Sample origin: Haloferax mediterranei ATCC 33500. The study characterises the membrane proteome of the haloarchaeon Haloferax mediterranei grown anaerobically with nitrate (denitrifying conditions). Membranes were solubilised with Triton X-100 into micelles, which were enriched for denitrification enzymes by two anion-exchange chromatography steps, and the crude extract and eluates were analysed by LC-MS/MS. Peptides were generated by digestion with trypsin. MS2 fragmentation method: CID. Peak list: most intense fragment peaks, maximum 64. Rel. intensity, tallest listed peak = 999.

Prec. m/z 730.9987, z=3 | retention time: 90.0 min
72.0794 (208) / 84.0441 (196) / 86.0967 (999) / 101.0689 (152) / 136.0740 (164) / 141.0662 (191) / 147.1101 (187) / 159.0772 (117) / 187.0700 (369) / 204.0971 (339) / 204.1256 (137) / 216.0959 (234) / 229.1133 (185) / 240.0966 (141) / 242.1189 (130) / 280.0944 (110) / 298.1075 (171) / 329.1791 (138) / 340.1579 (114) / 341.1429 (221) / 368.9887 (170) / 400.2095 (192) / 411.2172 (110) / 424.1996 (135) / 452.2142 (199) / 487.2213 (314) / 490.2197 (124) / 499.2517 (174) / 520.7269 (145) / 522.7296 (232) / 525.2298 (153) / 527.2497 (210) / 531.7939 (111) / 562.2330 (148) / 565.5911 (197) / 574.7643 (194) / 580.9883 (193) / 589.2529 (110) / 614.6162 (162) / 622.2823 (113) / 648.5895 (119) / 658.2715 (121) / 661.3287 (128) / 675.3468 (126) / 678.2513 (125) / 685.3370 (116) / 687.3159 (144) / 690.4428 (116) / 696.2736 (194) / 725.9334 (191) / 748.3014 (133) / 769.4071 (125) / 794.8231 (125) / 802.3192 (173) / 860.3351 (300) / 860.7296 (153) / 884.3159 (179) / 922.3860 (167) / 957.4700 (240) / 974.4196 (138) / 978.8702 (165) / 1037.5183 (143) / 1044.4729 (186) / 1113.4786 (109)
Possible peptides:
  TPEQAMSDLASQLEQTEQNA [60%]
Ion assignments:
72.0794 (208) none / 84.0441 (196) immonium E-H2O / 86.0967 (999) immonium L/I / 101.0689 (152) none / 136.0740 (164) none / 141.0662 (191) none / 147.1101 (187) none / 159.0772 (117) none / 187.0700 (369) y2-NH3 / 204.0971 (339) y2 / 204.1256 (137) none / 216.0959 (234) none / 229.1133 (185) none / 240.0966 (141) none / 242.1189 (130) none / 280.0944 (110) none / 298.1075 (171) none / 329.1791 (138) internal-SQL / 340.1579 (114) none / 341.1429 (221) none / 368.9887 (170) none / 400.2095 (192) none / 411.2172 (110) none / 424.1996 (135) none / 452.2142 (199) none / 487.2213 (314) none / 490.2197 (124) none / 499.2517 (174) a5 / 520.7269 (145) none / 522.7296 (232) none / 525.2298 (153) none / 527.2497 (210) b5 / 531.7939 (111) none / 562.2330 (148) none / 565.5911 (197) none / 574.7643 (194) none / 580.9883 (193) none / 589.2529 (110) none / 614.6162 (162) none / 622.2823 (113) none / 648.5895 (119) none / 658.2715 (121) none / 661.3287 (128) none / 675.3468 (126) none / 678.2513 (125) none / 685.3370 (116) none / 687.3159 (144) none / 690.4428 (116) none / 696.2736 (194) none / 725.9334 (191) none / 748.3014 (133) none / 769.4071 (125) none / 794.8231 (125) none / 802.3192 (173) y7-NH3 / 860.3351 (300) b8 / 860.7296 (153) none / 884.3159 (179) none / 922.3860 (167) none / 957.4700 (240) none / 974.4196 (138) none / 978.8702 (165) none / 1037.5183 (143) none / 1044.4729 (186) b10 / 1113.4786 (109) b11-H2O